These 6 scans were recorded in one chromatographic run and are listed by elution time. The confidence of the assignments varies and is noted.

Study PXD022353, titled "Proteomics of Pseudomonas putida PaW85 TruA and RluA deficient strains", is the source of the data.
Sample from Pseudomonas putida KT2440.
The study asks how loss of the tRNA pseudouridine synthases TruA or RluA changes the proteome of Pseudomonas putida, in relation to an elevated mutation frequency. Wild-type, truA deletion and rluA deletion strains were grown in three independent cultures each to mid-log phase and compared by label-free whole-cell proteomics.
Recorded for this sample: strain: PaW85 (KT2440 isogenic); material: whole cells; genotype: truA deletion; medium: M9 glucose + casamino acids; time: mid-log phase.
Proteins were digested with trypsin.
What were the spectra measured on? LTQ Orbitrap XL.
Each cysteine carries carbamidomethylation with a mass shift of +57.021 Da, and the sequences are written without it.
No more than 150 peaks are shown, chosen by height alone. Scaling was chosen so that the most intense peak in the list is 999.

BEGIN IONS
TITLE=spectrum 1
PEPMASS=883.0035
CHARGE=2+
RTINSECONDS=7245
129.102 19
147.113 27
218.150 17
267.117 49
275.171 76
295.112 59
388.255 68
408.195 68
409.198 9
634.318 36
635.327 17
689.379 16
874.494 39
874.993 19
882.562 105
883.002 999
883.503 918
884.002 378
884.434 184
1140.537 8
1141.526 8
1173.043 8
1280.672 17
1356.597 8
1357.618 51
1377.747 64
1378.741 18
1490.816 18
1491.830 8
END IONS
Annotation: 147.113: y1 +K, 218.150: y2 +A, 275.171: y3 +G, 388.255: y4 +L, 1377.747: b13, 689.379: b13++, 129.102: y1-H2O, 874.494: precursor-NH3++, 883.002: precursor++, 874.993: precursor-NH3++ isotope, 883.503: precursor++ isotope, 884.002: precursor++ 2nd isotope, 1378.741: b13 isotope
Interpretation: VPVVVRLEGNNAELGAK (confidence 90%)
Calculated monoisotopic mass: 1763.9894 Da
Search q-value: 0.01
Stretches of unproven order: V1-E13

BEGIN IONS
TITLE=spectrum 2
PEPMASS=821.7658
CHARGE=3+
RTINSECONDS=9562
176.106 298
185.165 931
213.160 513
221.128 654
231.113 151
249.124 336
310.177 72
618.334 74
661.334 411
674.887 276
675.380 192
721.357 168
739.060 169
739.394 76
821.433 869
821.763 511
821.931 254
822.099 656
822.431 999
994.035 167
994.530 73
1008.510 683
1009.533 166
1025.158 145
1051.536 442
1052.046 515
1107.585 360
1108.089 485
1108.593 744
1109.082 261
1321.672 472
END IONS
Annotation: 310.177: y2 +YK, 1321.672: y12, 661.334: y12++, 994.035: y18++, 1051.536: y19++ +D, 739.060: y20+++ +L, 249.124: b2 +FT, 721.357: y13-NH3++, 231.113: b2-H2O, 221.128: a2, 821.763: precursor+++, 739.394: y20+++ isotope, 822.099: precursor+++ isotope, 822.431: precursor+++ 2nd isotope, 994.530: y18++ isotope, 1052.046: y19++ isotope
Interpretation: FTLDTSVKIHPESNTALEGLYK (confidence 60%)

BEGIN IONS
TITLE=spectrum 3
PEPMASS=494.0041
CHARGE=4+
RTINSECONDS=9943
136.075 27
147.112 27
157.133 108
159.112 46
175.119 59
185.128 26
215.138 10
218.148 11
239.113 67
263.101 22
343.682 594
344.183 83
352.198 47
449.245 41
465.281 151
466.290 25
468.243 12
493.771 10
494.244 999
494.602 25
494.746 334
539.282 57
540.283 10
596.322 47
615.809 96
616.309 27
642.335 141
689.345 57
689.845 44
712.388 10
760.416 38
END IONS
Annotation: 147.112: y1 +K, 218.148: y2 +A, 760.416: y7, 449.245: y8++ +H, 615.809: y11++ +DAF, 689.345: y12++ +F, 239.113: b2 +HT, 352.198: b3 +L, 465.281: b4 +L, 596.322: b5 +M, 616.309: y11++ isotope, 689.845: y12++ isotope
Interpretation: HTLLMFDAFHDVAEKAK (confidence 99%)
Calculated monoisotopic mass: 1971.9877 Da
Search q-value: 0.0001
Stretches of unproven order: H1-T2, D7-F9, D11-K15

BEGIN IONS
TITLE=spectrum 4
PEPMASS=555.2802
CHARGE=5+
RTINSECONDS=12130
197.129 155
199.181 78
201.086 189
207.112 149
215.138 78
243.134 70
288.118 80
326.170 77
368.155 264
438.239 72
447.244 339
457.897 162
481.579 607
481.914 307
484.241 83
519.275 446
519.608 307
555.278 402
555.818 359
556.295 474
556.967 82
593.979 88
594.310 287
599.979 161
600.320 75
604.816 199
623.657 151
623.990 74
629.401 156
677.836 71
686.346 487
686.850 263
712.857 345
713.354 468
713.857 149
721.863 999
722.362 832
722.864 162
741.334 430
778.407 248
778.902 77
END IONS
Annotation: 447.244: y7++, 604.816: y10++ +VTD, 686.346: y11++ +Y, 457.897: y11+++, 721.863: y12++ +A, 481.579: y12+++, 778.407: y13++ +I, 519.275: y13+++, 556.967: y14+++ +L, 599.979: y15+++ +E, 623.657: y16+++ +A, 288.118: b3 +TGE, 484.241: b5 +PV, 741.334: b7 +EQ, 438.239: y7-H2O++, 677.836: y11-NH3++, 712.857: y12-H2O++, 713.354: y12-NH3++, 555.278: precursor^5, 197.129: internal PV, 201.086: internal AE, 215.138: internal EL-CO, 243.134: internal EL, 326.170: internal EPV, 481.914: y12+++ isotope, 519.608: y13+++ isotope, 623.990: y16+++ isotope, 686.850: y11++ isotope, 713.857: y12-NH3++ isotope, 722.362: y12++ isotope, 722.864: y12++ 2nd isotope
Interpretation: TGEPVEQYAELIAYVTDRPGHDRR (confidence 90%)
Calculated monoisotopic mass: 2771.3627 Da
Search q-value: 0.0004
Stretches of unproven order: T1-E3, P4-V5, E6-Q7, V15-D17, R18-R24

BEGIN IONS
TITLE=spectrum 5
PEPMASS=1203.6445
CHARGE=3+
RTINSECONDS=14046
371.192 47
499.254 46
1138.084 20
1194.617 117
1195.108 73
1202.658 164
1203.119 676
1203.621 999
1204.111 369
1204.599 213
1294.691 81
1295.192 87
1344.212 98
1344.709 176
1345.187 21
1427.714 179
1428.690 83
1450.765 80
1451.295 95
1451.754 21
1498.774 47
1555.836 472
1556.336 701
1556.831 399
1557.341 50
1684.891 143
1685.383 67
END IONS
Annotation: 1427.714: y13, 1498.774: y14 +A, 1138.084: y21++, 1194.617: y22++ +L, 1294.691: y24++ +SI, 1344.212: y25++ +V, 1450.765: y27++ +NV, 1555.836: y29++ +PI, 371.192: b3 +LQE, 499.254: b4 +Q, 1195.108: y22++ isotope, 1295.192: y24++ isotope, 1344.709: y25++ isotope, 1556.336: y29++ isotope, 1556.831: y29++ 2nd isotope, 1557.341: y29++ 3rd isotope
Interpretation: LQEQPINVVSILGIDYSIKAPEGQEETLAQAVR (confidence 90%)
Calculated monoisotopic mass: 3607.9097 Da
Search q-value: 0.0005
Stretches of unproven order: L1-E3, P5-I6, N7-V8, S10-I11, G13-K19, P21-R33

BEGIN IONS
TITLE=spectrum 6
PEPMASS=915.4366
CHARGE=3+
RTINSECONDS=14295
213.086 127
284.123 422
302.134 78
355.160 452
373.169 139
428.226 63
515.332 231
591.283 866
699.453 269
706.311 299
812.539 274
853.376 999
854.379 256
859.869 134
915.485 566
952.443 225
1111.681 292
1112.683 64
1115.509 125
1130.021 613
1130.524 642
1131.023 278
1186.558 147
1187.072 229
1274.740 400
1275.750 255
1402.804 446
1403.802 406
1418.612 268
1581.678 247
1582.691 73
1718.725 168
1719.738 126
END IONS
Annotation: 591.283: y6, 706.311: y7 +D, 853.376: y8 +F, 952.443: y9 +V, 1115.509: y10 +Y, 1418.612: y13 +STD, 1581.678: y14 +Y, 1718.725: y15 +H, 859.869: y15++, 1130.021: y20++, 1186.558: y21++ +L, 302.134: b3 +ETA, 373.169: b4 +A, 213.086: b2-H2O, 284.123: b3-H2O, 355.160: b4-H2O, 428.226: internal LGAW, 854.379: y8 isotope, 1130.524: y20++ isotope, 1131.023: y20++ 2nd isotope, 1582.691: y14 isotope, 1719.738: y15 isotope
Interpretation: ETAALGAWLIHYSTDYVFDGSGSQR (confidence 90%)
Calculated monoisotopic mass: 2743.2878 Da
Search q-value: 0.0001
Stretches of unproven order: E1-A3, G6-I10, S13-D15, G20-R25